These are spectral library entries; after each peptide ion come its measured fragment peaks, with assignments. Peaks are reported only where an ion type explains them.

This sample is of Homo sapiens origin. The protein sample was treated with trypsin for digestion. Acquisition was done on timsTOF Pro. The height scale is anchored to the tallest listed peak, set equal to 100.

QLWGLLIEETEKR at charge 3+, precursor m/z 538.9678
303.219 28 (y2), 432.255 17 (y3), 467.241 27 (b4-H2O), 468.225 16 (b4-NH3)
485.256 14 (b4), 533.309 14 (y4), 580.325 56 (b5-H2O), 598.335 18 (b5)
662.348 79 (y5), 693.415 52 (b6-H2O), 711.412 25 (b6), 773.368 13 (y6-H2O)
791.391 100 (y6), 887.448 12 (y7-NH3), 904.465 41 (y7), 1017.547 46 (y8)
Match confidence: very strong

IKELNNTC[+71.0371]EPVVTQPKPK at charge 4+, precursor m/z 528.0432
244.168 63 (y2), 371.230 25 (b3), 372.260 30 (y3), 469.316 72 (y4)
497.312 100 (y9^2), 525.305 13 (PVVTQ internal), 550.261 25 (b9-NH3^2), 552.829 19 (y10-H2O^2)
580.341 24 (b5-H2O), 598.361 18 (b5), 681.395 17 (y6-NH3), 695.375 28 (b6-NH3)
698.418 93 (y6), 706.359 17 (b12^2), 796.419 18 (b7-NH3), 797.490 89 (y7)
813.448 36 (b7), 878.550 15 (y8-H2O), 896.557 24 (y8), 993.614 40 (y9)
1099.510 28 (b9-NH3)
Match confidence: very strong

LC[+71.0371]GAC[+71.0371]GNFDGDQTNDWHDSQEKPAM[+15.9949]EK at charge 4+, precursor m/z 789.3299
260.140 11 (a2), 288.140 14 (b2), 345.159 37 (b3), 416.196 27 (b4)
493.188 11 (C[+71.0371]GNF internal), 527.279 16 (y5-CH4SO), 532.253 10 (y9^2), 562.249 20 (a5)
577.588 24 (y14^3), 590.253 11 (b5), 591.280 52 (y5), 658.302 12 (y11^2)
711.313 22 (y18^3), 719.368 12 (y6), 744.282 13 (b7-NH3), 751.344 16 (y12^2)
761.310 100 (b7), 857.371 9 (y14-NH3^2), 865.872 16 (y14^2), 884.400 14 (y15-CH4SO^2)
908.365 19 (b8), 913.723 11 (y23^3), 916.396 24 (y15^2), 1037.927 13 (y17^2)
1066.444 28 (y18^2), 1066.950 47 (y18^2 13C), 1115.458 11 (y19-NH3^2), 1123.952 22 (y19^2)
1197.502 15 (y20^2)
Match confidence: very strong

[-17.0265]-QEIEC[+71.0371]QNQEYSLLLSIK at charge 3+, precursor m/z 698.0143
241.086 12 (b2), 326.171 13 (a3), 337.134 11 (b3-NH3), 347.233 35 (y3)
354.171 36 (b3), 460.317 13 (y4), 468.791 10 (y8^2), 483.206 49 (b4)
545.216 21 (C[+71.0371]QNQ internal), 573.396 39 (y5), 657.246 14 (b5), 686.480 74 (y6)
709.874 15 (y12-NH3^2), 718.405 10 (y12^2), 755.493 15 (y7-H2O), 773.514 100 (y7)
936.578 93 (y8), 1065.615 29 (y9), 1156.444 18 (b9)
Match confidence: very strong